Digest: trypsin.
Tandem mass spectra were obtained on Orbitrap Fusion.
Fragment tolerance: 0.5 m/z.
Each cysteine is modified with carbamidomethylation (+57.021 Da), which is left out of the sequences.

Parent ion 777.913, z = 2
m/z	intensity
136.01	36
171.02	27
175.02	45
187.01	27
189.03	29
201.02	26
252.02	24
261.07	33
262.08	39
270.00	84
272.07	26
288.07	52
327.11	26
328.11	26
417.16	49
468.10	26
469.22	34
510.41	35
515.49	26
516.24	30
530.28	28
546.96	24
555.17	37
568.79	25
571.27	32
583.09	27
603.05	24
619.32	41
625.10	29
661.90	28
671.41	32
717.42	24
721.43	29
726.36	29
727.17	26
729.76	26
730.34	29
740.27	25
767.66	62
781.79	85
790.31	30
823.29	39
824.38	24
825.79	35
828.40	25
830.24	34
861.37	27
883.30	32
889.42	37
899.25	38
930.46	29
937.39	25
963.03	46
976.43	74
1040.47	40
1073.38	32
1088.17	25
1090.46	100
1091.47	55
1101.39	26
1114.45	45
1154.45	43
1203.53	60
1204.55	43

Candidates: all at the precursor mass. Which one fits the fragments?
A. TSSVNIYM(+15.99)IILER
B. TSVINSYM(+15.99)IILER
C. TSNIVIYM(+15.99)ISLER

B

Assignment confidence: very high, 99%
Fragment annotation: b3-H2O 270.00, b3 288.07, y3 417.16, y1 175.02, y9 1154.45, y8 1040.47, imm. Y 136.01, y6 790.31, b2 189.03, y4 530.28, b2-H2O 171.02, y9-H2O 2+ 568.79